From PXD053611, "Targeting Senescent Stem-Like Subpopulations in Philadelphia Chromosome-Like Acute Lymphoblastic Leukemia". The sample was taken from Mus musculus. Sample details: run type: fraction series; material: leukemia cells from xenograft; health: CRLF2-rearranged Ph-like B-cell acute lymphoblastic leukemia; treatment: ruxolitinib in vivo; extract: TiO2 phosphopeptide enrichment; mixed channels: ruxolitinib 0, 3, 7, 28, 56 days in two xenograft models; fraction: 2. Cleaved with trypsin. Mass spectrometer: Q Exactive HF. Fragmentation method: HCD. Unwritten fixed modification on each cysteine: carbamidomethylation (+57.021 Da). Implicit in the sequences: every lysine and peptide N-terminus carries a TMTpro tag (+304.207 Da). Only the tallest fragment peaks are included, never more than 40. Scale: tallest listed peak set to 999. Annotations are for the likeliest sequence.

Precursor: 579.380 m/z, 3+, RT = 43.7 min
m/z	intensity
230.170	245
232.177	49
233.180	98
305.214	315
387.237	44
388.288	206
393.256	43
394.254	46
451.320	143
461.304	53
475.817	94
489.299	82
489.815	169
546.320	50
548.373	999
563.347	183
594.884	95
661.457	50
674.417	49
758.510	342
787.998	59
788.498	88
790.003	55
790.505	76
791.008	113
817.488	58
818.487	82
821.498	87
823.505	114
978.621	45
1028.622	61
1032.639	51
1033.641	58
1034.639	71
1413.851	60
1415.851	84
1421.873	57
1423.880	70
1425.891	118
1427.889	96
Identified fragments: cleaved tag at 305.214; y1 at 451.320; a2 at 461.304; b2 at 489.299; b4^2 at 489.815; b3 at 546.320; y2 at 548.373; b6^2 at 594.884; y3 at 661.457; int SGKP at 674.417; y4 at 758.510; b4 at 978.621
Possible identities:
* PSGKPLPK 99%
Modified residues: only the fixed ones; Intensity explained: 49%; Backbone bonds with an ion: 6 of 7; Source protein: Protein DEK (Dek, Q7TNV0); Protein positions: 192-199; Species: Mus musculus; Observed mass: 1735.118 Da; Order not fixed by the main ion series: P1-S2